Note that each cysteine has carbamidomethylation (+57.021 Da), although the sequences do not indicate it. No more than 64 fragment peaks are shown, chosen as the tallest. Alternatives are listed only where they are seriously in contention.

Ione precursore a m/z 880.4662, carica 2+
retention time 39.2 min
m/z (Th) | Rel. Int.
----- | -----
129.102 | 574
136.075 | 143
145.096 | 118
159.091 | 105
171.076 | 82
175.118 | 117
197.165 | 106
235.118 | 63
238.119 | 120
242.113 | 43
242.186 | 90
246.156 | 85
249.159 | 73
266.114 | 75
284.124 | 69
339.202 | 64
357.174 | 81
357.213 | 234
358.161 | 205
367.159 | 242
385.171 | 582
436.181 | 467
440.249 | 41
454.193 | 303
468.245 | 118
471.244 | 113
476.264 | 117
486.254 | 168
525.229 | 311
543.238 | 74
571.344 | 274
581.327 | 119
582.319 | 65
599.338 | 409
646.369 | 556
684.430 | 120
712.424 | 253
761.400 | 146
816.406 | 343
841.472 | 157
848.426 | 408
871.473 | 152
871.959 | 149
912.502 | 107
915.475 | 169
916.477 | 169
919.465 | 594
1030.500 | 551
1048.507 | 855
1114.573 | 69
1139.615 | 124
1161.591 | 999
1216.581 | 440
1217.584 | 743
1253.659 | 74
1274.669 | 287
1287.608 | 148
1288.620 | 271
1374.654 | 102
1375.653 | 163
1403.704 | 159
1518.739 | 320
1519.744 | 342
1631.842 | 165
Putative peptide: KLDEIIEASDGIMVAR
Probability correct: 0.99
PTMs: none | Chemical formula: C75H130N20O26S | Theoretical neutral mass: 1758.9186 Da | Precursor mass error: -0.4 ppm | Backbone bonds with an ion: 13 of 15 | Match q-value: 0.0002
Explained peaks: {"y1": 175.118, "b2": 242.186, "y2": 246.156, "b3-H2O": 339.202, "b3": 357.213, "int LDE": 358.161, "b4-H2O": 468.245, "int LDEI": 471.244, "y4": 476.264, "b4": 486.254, "a5": 571.344, "b5-H2O": 581.327, "b5": 599.338, "y6": 646.369, "a6": 684.430, "b6": 712.424, "y7": 761.400, "b7": 841.472, "y8": 848.426, "precursor-NH3++": 871.959, "b8": 912.502, "y9": 919.465, "y10-H2O": 1030.500, "y10": 1048.507, "y11": 1161.591, "y12": 1274.669, "y13": 1403.704, "y14": 1518.739, "y14 13C": 1519.744, "y15": 1631.842}

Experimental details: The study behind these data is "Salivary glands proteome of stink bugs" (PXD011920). Sample details: material: salivary glands (mature females); extract: soluble protein, trypsin digest. Protease for the digest: trypsin. Acquired on Q Exactive Plus.